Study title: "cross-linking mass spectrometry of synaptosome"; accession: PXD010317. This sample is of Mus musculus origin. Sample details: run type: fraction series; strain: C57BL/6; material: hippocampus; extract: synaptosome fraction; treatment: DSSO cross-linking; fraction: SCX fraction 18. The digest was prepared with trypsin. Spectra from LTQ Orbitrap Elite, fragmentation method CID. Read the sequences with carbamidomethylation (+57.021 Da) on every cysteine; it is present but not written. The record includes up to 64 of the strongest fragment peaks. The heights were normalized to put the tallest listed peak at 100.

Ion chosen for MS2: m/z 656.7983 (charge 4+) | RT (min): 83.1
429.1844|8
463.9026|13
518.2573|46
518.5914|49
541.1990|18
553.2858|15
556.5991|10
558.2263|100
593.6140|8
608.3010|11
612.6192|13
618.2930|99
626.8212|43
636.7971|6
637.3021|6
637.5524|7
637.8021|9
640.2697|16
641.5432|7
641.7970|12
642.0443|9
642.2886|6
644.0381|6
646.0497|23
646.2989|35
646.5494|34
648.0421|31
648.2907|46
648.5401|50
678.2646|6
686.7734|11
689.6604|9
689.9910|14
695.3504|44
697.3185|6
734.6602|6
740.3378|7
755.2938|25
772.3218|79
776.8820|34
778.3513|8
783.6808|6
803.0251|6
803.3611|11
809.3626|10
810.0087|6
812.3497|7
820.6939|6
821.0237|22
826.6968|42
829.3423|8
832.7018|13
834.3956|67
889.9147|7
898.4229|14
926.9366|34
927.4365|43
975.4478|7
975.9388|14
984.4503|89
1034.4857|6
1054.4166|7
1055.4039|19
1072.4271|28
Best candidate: [Carbamyl]-RDNEVDGQDYHFVVSREQMEK
Confidence: 75%
Competing matches: none of these (confidence 25%)
Peaks accounted for: 429.18 b3, 463.90 y11+++, 518.26 y12+++, 518.59 y12+++ isotope, 541.20 b4-NH3, 553.29 y9++, 556.60 y13+++, 558.23 b4, 618.29 y15+++, 626.82 y10++, 640.27 b5-NH3, 678.26 b11-NH3++, 686.77 b11++, 689.66 y17+++, 689.99 y17+++ isotope, 695.35 y11++, 697.32 b17+++, 755.29 b6-NH3, 772.32 b6, 776.88 y12++, 783.68 b19+++, 826.70 b20+++, 829.34 b7, 834.40 y13++, 889.91 y14-NH3++, 898.42 y14++, 926.94 y15++, 927.44 y15++ isotope, 975.45 y16-H2O++, 975.94 y16-NH3++, 984.45 y16++, 1054.42 b9-H2O, 1055.40 b9-NH3, 1072.43 b9